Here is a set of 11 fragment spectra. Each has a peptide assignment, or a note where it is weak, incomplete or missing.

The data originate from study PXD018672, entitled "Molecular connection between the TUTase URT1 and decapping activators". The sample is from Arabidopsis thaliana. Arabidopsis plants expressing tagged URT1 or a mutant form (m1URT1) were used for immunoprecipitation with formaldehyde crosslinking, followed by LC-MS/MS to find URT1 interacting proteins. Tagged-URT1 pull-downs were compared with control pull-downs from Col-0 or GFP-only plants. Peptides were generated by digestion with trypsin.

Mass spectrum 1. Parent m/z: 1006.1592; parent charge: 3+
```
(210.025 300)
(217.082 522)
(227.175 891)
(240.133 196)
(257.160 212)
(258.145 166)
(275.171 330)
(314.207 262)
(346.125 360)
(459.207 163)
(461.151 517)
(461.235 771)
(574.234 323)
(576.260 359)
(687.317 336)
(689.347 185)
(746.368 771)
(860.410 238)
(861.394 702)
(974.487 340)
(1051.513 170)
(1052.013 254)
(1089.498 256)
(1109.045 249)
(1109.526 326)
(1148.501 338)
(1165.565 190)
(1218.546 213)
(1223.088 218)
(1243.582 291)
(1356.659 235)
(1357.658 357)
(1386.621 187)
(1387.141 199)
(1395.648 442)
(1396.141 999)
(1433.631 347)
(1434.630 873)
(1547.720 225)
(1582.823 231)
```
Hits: not identified

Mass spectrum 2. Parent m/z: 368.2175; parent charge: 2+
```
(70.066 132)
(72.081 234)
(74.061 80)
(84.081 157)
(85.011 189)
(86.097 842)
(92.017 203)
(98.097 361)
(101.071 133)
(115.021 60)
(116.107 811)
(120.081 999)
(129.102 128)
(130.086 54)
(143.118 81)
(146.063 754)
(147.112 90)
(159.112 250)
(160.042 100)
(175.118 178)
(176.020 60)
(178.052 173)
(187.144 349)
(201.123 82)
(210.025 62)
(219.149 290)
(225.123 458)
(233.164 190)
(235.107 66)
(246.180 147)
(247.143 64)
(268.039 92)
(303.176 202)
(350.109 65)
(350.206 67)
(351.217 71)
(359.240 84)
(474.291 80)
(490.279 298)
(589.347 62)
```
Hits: none found

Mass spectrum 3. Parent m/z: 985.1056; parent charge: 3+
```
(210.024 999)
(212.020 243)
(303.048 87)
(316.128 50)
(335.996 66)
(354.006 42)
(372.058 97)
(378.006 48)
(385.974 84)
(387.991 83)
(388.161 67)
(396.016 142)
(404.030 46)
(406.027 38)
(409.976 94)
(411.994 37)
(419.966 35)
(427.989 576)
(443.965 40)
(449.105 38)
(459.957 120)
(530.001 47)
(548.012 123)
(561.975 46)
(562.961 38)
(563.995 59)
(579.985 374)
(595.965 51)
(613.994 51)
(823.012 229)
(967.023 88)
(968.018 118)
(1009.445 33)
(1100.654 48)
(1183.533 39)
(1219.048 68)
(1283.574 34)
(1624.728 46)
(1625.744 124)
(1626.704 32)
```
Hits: not identified

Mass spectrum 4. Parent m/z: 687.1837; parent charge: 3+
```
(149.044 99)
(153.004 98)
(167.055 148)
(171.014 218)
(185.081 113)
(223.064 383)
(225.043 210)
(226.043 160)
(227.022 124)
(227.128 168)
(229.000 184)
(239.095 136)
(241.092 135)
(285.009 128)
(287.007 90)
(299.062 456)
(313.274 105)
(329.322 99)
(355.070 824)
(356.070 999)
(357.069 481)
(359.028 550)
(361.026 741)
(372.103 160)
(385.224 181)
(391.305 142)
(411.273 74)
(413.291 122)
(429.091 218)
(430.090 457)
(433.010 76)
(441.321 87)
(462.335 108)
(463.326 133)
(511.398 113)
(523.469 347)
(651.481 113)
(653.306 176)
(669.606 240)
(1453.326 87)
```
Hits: not identified

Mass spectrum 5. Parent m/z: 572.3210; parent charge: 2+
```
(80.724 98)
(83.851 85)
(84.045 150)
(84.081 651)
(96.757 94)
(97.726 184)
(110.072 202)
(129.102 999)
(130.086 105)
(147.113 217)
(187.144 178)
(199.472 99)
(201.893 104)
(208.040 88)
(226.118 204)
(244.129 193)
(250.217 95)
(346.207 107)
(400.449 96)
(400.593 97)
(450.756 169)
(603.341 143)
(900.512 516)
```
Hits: {"KDPTVTGVQAK": 0.85, "none of these": 0.15}
Peaks accounted for: {"imm. Q-NH3": 84.045, "imm. K-NH3": 84.081, "y1-H2O": 129.102, "y1-NH3": 130.086, "y1": 147.113, "b2-H2O": 226.118, "b2": 244.129, "y3": 346.207, "y9 2+": 450.756, "y6": 603.341, "y9": 900.512}

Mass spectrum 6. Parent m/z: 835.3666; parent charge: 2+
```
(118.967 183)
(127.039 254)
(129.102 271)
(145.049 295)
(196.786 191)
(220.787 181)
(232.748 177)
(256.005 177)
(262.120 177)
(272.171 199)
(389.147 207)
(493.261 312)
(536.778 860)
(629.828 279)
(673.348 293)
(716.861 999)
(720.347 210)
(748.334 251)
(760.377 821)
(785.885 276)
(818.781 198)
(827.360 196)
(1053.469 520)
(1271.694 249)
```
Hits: no reliable match

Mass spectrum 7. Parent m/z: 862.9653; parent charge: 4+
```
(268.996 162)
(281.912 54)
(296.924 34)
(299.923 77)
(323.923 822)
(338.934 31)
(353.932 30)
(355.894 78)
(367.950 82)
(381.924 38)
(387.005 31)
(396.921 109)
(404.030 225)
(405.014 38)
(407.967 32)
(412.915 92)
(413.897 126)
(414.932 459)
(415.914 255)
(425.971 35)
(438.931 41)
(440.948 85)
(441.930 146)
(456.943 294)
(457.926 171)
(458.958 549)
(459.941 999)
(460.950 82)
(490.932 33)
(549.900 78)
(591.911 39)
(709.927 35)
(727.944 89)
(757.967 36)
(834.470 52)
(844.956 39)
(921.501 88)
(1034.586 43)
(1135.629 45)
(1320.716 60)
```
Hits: not identified

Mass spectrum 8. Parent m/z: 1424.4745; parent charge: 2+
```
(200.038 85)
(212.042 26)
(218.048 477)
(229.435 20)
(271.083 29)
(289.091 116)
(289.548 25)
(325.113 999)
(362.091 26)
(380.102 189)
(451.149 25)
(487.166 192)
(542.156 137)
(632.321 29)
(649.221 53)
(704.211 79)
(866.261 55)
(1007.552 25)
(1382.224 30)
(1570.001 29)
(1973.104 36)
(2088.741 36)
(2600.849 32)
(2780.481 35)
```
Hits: not identified

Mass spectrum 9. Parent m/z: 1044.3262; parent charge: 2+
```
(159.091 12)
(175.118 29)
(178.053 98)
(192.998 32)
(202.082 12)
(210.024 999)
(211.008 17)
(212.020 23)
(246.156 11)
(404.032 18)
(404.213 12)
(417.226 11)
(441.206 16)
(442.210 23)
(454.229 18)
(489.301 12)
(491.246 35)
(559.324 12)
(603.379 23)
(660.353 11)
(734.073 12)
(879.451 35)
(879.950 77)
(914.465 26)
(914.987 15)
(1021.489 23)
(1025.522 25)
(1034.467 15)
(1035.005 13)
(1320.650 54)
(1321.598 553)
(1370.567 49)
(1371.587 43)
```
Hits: unidentified

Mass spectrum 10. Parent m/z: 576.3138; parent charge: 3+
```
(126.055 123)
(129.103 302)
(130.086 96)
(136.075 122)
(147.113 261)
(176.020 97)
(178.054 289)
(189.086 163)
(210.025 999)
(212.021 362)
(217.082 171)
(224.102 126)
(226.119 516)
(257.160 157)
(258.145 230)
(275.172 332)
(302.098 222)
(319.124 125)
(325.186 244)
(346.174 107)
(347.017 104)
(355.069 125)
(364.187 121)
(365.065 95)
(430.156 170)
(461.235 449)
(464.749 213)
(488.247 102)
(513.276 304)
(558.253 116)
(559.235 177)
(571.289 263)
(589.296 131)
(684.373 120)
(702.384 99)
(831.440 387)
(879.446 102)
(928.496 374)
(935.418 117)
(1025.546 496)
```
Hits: none found

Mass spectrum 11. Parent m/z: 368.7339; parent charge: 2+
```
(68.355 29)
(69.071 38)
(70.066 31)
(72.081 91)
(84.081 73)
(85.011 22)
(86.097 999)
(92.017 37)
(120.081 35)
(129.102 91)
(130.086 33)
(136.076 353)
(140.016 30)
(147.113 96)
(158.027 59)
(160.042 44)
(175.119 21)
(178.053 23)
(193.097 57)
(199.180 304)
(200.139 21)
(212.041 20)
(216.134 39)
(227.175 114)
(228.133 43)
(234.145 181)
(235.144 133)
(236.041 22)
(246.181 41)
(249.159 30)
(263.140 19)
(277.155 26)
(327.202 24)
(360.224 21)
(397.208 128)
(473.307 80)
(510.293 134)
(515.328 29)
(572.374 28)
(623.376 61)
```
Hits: none found